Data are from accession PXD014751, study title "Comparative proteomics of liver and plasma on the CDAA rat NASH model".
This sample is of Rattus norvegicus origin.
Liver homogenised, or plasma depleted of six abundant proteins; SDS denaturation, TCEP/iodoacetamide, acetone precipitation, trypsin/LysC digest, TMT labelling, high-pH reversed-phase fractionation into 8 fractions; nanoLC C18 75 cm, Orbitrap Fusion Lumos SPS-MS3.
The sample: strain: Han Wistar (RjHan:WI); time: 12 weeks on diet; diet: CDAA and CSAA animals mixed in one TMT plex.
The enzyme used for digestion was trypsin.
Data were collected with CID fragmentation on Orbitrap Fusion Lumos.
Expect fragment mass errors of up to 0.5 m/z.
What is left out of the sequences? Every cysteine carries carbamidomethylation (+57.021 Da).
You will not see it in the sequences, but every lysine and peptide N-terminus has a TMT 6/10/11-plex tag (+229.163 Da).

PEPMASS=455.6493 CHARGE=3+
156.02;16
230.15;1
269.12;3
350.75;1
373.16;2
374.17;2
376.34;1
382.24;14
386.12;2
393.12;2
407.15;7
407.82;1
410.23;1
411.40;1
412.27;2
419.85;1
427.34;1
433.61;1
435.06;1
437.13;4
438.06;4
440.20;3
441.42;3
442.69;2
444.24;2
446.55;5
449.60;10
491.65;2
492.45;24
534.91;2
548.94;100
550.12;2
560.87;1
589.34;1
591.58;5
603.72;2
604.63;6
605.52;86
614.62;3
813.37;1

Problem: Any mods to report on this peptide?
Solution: No reportable modification.

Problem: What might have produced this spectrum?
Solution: KLLVALLH [near certain]

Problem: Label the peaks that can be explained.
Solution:
156.02 → y1 +H
269.12 → y2 +L
382.24 → y3 +L
492.45 → b5^2
548.94 → b6^2 +L
605.52 → b7^2 +L
449.60 → precursor-H2O^3

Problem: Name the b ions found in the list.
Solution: b5, b6 and b7.

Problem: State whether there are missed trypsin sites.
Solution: It contains 1, located after K1.

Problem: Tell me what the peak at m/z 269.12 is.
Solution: mz=269.12; ion=y2; description=the last 2 residues (LH), charge 1+

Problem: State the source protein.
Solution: Annexin (Anxa13, D3ZHD1), residues 312 to 319 (other genes whose proteins hold it: 1).